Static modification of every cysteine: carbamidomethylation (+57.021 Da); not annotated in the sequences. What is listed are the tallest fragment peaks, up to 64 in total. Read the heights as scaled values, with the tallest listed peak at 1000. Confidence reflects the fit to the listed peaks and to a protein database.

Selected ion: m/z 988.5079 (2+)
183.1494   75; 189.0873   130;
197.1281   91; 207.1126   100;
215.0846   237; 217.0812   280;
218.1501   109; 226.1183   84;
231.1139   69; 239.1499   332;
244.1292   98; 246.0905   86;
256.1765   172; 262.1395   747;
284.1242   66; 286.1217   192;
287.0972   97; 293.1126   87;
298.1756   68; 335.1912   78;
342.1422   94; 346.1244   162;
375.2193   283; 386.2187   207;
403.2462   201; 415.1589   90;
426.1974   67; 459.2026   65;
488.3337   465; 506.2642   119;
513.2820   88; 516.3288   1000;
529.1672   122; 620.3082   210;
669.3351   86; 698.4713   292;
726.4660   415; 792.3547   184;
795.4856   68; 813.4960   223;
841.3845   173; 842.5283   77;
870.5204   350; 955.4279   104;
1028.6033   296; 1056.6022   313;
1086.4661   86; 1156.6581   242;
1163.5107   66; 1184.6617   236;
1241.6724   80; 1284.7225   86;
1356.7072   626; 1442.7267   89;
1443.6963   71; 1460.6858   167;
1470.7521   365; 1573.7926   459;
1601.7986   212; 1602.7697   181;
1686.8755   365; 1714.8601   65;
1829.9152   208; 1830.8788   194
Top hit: VRFIPISGWQGDNMIDK, 0.99
PTMs: none
Monoisotopic mass: 1974.9986 Da
Error: +1.4 ppm
Matched intensity: 76%
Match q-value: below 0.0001
Precursor neutral mass: 1975.001 Da
Explained peaks: {"239.1499": "b2-NH3", "244.1292": "y2-H2O", "246.0905": "NM internal", "256.1765": "b2", "262.1395": "y2", "287.0972": "GDN internal", "298.1756": "PIS internal", "375.2193": "y3", "386.2187": "b3-NH3", "403.2462": "b3", "415.1589": "QGDN internal", "459.2026": "SGWQ internal", "488.3337": "a4", "506.2642": "y4", "516.3288": "b4", "620.3082": "y5", "669.3351": "PISGWQ internal", "698.4713": "a6", "726.4660": "b6", "792.3547": "y7", "795.4856": "b7-H2O", "813.4960": "b7", "842.5283": "a8", "870.5204": "b8", "1028.6033": "a9", "1056.6022": "b9", "1156.6581": "a10", "1163.5107": "y10", "1184.6617": "b10", "1241.6724": "b11", "1356.7072": "b12", "1460.6858": "y13", "1470.7521": "b13", "1573.7926": "a14", "1601.7986": "b14", "1686.8755": "a15", "1714.8601": "b15", "1829.9152": "b16"}

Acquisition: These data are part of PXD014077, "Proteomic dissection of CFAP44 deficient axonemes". Sampled organism(s): Leishmania mexicana MHOM/GT/2001/U1103. Sample conditions: strain: MHOM/GT/2001/U1103 Cas9 T7; material: flagellar skeletons (axonemes) of promastigotes; genotype: parental (Cas9 T7); extract: detergent- and salt-insoluble flagellar skeleton fraction. Proteolysis was carried out with trypsin. Instrument used: Q Exactive. Fragmentation used: HCD.